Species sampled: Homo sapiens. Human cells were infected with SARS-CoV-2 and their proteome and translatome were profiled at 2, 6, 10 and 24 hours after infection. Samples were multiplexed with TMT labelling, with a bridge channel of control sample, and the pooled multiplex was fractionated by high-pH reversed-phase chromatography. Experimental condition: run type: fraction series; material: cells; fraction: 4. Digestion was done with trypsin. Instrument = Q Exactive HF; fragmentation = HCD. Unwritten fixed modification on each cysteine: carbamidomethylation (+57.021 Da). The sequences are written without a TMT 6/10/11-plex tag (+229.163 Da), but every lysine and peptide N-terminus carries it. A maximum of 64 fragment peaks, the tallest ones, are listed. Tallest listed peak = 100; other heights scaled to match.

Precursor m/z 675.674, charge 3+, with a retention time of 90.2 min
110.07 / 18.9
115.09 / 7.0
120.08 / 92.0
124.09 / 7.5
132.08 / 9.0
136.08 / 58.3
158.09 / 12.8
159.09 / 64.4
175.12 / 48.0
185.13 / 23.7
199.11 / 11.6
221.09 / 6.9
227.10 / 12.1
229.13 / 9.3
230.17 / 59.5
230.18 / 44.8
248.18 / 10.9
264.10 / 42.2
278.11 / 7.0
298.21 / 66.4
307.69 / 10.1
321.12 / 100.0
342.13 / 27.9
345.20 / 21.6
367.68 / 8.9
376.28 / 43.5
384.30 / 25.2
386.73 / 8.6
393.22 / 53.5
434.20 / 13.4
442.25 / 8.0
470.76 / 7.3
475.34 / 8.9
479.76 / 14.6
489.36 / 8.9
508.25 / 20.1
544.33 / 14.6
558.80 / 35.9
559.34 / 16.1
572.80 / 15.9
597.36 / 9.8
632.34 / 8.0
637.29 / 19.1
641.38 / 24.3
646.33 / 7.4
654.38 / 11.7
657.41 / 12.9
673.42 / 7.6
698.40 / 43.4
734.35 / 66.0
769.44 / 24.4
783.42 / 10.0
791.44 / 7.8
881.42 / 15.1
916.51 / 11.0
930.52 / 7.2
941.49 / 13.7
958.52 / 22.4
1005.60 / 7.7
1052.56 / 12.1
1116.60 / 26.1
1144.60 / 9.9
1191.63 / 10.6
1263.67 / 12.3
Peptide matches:
- LRDGETGWFPEDFAR (secure, 99%)
Modified residues: only the fixed ones
Elemental formula: C89[13C]4H134N23[15N]O27
Monoisotopic mass: 2023.9955 Da
Matched intensity: 45%
Bonds covered: 8 of 14
Taxon: Homo sapiens
Measured neutral mass: 2024.000 Da
Fragment ions:
110.07 / 18.9 ?
115.09 / 7.0 ?
120.08 / 92.0 immonium F
124.09 / 7.5 ?
132.08 / 9.0 ?
136.08 / 58.3 ?
158.09 / 12.8 y1-NH3
159.09 / 64.4 immonium W
175.12 / 48.0 y1
185.13 / 23.7 ?
199.11 / 11.6 ?
221.09 / 6.9 ?
227.10 / 12.1 ?
229.13 / 9.3 y2-NH3
230.17 / 59.5 cleaved tag
230.18 / 44.8 ?
248.18 / 10.9 ?
264.10 / 42.2 ?
278.11 / 7.0 ?
298.21 / 66.4 ?
307.69 / 10.1 b3²⁺
321.12 / 100.0 ?
342.13 / 27.9 int. PED
345.20 / 21.6 ?
367.68 / 8.9 y6²⁺
376.28 / 43.5 ?
384.30 / 25.2 ?
386.73 / 8.6 ?
393.22 / 53.5 y3
434.20 / 13.4 ?
442.25 / 8.0 b6-H2O²⁺
470.76 / 7.3 b7-H2O²⁺
475.34 / 8.9 ?
479.76 / 14.6 b7²⁺
489.36 / 8.9 ?
508.25 / 20.1 y4
544.33 / 14.6 ?
558.80 / 35.9 ?
559.34 / 16.1 ?
572.80 / 15.9 b8²⁺
597.36 / 9.8 b3-NH3
632.34 / 8.0 ?
637.29 / 19.1 y5
641.38 / 24.3 ?
646.33 / 7.4 b9²⁺
654.38 / 11.7 b4-NH3
657.41 / 12.9 ?
673.42 / 7.6 ?
698.40 / 43.4 ?
734.35 / 66.0 y6
769.44 / 24.4 ?
783.42 / 10.0 b5-NH3
791.44 / 7.8 ?
881.42 / 15.1 y7
916.51 / 11.0 ?
930.52 / 7.2 a7
941.49 / 13.7 b7-NH3
958.52 / 22.4 b7
1005.60 / 7.7 ?
1052.56 / 12.1 ?
1116.60 / 26.1 a8
1144.60 / 9.9 b8
1191.63 / 10.6 ?
1263.67 / 12.3 ?